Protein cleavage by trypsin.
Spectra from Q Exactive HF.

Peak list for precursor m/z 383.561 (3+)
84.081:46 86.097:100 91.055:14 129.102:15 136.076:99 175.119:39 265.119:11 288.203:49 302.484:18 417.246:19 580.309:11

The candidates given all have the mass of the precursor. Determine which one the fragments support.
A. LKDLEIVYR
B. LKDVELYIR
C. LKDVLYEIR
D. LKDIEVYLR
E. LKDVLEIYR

(C)

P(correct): 99%
Fragment annotation: immonium K-NH3 84.081, immonium L/I 86.097, immonium Y 136.076, y1 175.119, y2 288.203, y3 417.246, y4 580.309